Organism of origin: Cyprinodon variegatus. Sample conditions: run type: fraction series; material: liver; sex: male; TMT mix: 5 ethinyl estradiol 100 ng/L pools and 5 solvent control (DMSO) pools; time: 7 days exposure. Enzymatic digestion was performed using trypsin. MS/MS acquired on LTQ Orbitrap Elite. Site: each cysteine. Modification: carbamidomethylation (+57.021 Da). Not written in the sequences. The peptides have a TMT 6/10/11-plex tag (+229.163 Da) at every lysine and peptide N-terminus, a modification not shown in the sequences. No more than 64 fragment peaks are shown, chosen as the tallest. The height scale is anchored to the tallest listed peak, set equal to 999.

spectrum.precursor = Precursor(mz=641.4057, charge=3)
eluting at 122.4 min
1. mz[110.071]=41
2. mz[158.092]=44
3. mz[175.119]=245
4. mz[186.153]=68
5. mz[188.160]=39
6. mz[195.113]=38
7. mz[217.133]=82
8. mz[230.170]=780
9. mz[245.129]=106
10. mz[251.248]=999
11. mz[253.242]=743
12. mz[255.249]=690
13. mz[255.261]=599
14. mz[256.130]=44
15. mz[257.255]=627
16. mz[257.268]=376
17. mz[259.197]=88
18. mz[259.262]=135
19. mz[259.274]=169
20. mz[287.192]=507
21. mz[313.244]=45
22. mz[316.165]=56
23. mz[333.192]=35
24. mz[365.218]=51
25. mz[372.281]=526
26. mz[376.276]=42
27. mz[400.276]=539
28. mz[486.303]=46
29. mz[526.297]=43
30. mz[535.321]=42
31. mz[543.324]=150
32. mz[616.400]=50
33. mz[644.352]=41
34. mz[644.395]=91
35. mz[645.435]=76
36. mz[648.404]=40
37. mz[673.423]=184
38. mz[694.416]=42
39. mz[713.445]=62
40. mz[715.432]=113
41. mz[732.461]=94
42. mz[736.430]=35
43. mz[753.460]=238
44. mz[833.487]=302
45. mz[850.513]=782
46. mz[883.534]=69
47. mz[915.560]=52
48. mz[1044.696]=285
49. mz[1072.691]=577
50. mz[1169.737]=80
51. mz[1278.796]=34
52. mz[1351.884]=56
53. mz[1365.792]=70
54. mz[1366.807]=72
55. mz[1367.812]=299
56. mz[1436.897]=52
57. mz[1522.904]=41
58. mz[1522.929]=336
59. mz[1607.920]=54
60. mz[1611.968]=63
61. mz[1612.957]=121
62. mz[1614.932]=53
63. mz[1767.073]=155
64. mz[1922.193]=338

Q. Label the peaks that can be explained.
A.
158.092  y1-17
175.119  y1
230.170  tag ion
256.130  internal GPT
259.197  a1
287.192  b1
316.165  internal PFA
365.218  internal PPLG
372.281  a2
400.276  b2
486.303  y4
526.297  y5-17
543.324  y5
616.400  a4
644.395  b4
673.423  internal PFAK
713.445  y11^2+
715.432  b5
736.430  y7-17
753.460  y7
833.487  y8-17
850.513  y8
1044.696  a6
1072.691  b6
1169.737  b7
1278.796  y10
1436.897  b10
1522.929  y12
1922.193  parent

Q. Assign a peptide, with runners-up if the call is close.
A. GIPFAKPPLGPTLR
Confidence in the match: 99%

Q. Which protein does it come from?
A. Liver carboxylesterase 2-like (A0A3Q2CHP4), residues 57 to 70 (not unique: other genes encoding it, 5).

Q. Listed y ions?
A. y1, y4, y5, y7, y8, y10, y11 and y12.